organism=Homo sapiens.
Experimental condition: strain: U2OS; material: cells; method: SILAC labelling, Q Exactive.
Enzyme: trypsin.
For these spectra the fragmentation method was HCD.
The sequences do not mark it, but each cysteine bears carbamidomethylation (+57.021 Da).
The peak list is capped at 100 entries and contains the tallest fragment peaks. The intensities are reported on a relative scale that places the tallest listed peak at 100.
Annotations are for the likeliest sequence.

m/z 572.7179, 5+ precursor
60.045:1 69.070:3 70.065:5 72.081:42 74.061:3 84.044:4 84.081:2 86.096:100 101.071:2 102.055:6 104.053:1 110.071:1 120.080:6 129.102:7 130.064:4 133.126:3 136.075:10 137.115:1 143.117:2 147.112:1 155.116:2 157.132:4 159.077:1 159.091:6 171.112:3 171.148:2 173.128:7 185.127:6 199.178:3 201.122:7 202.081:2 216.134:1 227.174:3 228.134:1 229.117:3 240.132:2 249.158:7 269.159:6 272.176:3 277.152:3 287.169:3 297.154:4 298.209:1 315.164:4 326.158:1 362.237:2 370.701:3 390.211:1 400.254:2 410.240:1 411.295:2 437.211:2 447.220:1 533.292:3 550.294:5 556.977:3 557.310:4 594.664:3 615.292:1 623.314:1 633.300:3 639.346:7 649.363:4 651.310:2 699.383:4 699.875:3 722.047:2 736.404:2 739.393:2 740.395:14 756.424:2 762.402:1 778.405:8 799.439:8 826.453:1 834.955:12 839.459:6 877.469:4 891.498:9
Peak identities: y1 = 147.112; y1^2 = 74.061; y3 = 362.237; y11^2 = 699.383; y13^2 = 799.439; y13^3 = 533.292; y14^2 = 834.955; y14^3 = 556.977; y15^2 = 891.498; y15^3 = 594.664; b2 = 277.152; b5 = 651.310; y1-H2O = 129.102; y14-NH3^2 = 826.453; b4-H2O = 447.220; b5-H2O = 633.300; a2 = 249.158; a5 = 623.314; int IG-CO = 143.117; int LA-CO = 157.132; int AS = 159.077; int IG = 171.112; int SI-CO = 173.128; int LA = 185.127; int IL-CO = 199.178; int SI = 201.122; int GGS = 202.081; int SK = 216.134; int IL = 227.174; int IGG = 228.134; int LD = 229.117; int ILA = 298.209; int IGGS = 315.164; immonium S = 60.045; immonium V = 72.081; immonium K-NH3 = 84.081; immonium L/I = 86.096; immonium M = 104.053; immonium F = 120.080; immonium Y = 136.075; immonium W = 159.091; y14^3 iso1 = 557.310
Peptide: LYSTWIGGSILASLDTFKKMWVSKK (fairly high)
PTMs: none
Chemical formula: C135H211N31O35S
Monoisotopic mass: 2858.5405 Da
Precursor mass error: +4.4 ppm
Cleavages seen: 8 of 24